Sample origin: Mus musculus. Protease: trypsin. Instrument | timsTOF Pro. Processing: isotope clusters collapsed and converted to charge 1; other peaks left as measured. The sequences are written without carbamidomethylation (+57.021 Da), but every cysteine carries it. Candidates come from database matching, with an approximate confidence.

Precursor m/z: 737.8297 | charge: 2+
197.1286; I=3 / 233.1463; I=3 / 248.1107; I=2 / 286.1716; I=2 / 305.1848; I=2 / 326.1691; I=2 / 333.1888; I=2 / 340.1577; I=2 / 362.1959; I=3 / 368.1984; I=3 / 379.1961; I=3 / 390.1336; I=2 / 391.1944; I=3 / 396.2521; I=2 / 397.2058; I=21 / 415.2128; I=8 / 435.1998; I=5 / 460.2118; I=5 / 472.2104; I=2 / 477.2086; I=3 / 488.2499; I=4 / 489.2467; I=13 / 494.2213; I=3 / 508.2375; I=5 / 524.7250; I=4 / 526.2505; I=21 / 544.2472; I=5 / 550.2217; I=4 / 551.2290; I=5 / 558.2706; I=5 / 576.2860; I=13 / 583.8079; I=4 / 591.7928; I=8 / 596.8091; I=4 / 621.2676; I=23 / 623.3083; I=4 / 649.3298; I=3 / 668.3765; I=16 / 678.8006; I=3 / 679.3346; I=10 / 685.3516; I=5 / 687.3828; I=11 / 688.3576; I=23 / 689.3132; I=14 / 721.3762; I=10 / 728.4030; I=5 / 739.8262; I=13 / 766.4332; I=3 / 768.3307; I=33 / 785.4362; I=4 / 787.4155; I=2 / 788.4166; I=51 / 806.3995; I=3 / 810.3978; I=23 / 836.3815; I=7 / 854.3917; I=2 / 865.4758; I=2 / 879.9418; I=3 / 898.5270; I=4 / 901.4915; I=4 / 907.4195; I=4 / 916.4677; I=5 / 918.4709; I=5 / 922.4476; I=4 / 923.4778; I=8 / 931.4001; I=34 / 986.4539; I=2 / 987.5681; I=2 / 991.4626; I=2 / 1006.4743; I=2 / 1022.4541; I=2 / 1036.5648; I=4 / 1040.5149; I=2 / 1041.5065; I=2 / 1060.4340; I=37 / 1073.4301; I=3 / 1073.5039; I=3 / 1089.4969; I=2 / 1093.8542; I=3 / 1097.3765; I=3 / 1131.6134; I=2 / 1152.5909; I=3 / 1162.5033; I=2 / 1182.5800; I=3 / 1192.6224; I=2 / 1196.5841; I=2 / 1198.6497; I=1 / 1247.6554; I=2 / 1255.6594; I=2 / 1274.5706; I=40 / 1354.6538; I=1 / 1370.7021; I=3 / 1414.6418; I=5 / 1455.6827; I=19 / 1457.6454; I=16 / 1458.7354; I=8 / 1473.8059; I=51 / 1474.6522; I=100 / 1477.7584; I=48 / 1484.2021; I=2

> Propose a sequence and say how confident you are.
EAK[+86.0368]EYFADMER, probability 0.90

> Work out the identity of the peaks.
p (1474.6522) | y9 (1274.5706) | y8 (1060.4340) | y7 (931.4001) | y6 (768.3307) | y5 (621.2676) | b4-H2O (526.2505) | b3-H2O (397.2058) | b5-H2O (689.3132) | b3 (415.2128) | b6-H2O (836.3815) | y3 (435.1998) | y4 (550.2217) | b7-H2O (907.4195) | b6 (854.3917) | b8-H2O (1022.4541)

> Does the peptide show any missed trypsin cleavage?
None.

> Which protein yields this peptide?
DNA topoisomerase 2-beta (Top2b, Q64511), residues 632 to 642.

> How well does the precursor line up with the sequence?
Against the calculated m/z of 737.8296, the error is +0.2 ppm.

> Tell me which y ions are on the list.
y3, y4, y5, y6, y7, y8 and y9.